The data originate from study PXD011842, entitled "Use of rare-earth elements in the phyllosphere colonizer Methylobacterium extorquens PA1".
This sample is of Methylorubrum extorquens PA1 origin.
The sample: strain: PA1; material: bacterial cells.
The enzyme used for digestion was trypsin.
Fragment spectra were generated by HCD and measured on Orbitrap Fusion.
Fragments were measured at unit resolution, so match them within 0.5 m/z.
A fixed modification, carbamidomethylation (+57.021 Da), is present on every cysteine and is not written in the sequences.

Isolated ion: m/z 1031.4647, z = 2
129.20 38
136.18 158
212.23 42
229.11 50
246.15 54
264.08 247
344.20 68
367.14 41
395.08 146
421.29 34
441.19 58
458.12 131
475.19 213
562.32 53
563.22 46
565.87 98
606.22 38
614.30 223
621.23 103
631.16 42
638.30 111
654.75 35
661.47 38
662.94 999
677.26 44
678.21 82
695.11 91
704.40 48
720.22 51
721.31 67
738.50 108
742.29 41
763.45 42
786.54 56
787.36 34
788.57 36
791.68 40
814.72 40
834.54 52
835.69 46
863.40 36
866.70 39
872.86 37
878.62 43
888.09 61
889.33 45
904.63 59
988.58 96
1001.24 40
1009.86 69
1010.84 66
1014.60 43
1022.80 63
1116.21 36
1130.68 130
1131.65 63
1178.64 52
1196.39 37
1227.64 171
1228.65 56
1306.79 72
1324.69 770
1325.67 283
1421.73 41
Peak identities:
| m/z | ion |
|---|---|
| 129.20 | y1-H2O |
| 136.18 | imm(Y) |
| 246.15 | b2-H2O |
| 264.08 | b2 |
| 344.20 | y3-H2O |
| 367.14 | a3 |
| 395.08 | b3 |
| 562.32 | y5 |
| 565.87 | y10²⁺ |
| 606.22 | b5-NH3 |
| 614.30 | y11²⁺ |
| 662.94 | y12²⁺ |
| 677.26 | y6 |
| 720.22 | b6-H2O |
| 721.31 | b6-NH3 |
| 738.50 | b6 |
| 834.54 | y15²⁺ |
| 904.63 | y8 |
| 1130.68 | y10 |
| 1131.65 | y10+i |
| 1227.64 | y11 |
| 1228.65 | y11+i |
| 1306.79 | y12-H2O |
| 1324.69 | y12 |
| 1325.67 | y12+i |
| 1421.73 | y13-H2O |
First choice: (+43.01)-GYMNNDPPPELNDEASKK (prob. 85%)
Mods: carbamylation on the N-terminus | Formula: C86H132N24O33S | Monoisotopic mass: 2060.9109 Da | Matched intensity: 65% | Backbone bonds with an ion: 8 of 17 | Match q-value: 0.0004 | Precursor neutral mass: 2060.915 Da | Order not fixed by the main ion series: G1-Y2, N4-D6, P9-E10, L11-N12, E14-K18